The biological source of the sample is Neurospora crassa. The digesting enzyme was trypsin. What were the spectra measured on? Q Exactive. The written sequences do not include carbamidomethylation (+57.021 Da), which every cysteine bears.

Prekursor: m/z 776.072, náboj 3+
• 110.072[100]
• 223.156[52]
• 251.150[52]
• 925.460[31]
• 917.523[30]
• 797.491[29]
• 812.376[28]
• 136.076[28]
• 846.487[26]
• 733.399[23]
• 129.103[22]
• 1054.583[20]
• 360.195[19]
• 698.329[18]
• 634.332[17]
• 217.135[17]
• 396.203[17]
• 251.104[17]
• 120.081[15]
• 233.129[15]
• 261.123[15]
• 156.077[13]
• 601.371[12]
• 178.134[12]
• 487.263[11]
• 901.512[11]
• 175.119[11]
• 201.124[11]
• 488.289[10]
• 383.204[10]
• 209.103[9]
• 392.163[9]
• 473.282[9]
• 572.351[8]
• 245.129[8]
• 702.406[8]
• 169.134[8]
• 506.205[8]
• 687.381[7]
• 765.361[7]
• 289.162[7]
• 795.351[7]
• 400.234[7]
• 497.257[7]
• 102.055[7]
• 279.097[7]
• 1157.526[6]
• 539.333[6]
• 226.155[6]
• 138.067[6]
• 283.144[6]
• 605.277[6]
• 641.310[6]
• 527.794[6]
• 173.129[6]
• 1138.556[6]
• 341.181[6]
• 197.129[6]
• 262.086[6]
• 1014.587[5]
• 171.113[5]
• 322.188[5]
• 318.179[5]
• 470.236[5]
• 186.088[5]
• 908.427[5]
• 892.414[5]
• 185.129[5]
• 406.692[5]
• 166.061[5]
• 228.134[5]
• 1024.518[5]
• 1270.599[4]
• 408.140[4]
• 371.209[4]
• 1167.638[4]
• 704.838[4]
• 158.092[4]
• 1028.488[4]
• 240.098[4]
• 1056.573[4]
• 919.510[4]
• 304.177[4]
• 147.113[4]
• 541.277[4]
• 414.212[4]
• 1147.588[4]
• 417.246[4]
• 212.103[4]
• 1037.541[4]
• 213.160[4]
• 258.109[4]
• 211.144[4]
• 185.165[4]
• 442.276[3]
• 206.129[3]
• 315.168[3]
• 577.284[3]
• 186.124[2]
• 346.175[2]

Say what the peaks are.
110.072: Imm-H; 120.081: Imm-F; 136.076: Imm-Y; 158.092: y1-NH3; 175.119: y1; 186.088: int(AGG); 226.155: b2; 289.162: y3; 360.195: y4; 371.209: b3-H2O; 392.163: int(PFM[+15.9949]); 406.692: y9^2; 488.289: b4; 497.257: y5; 506.205: int(PFM[+15.9949]N); 601.371: b5; 605.277: int(PFM[+15.9949]NV); 641.310: y7; 698.329: y8; 765.361: y15^2; 795.351: y9-NH3; 797.491: b7; 812.376: y9; 908.427: y10-NH3; 925.460: y10; 1024.518: y11

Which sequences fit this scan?
KPYVLPVPFM[+15.9949]NVLNGGSHAGGR (99%)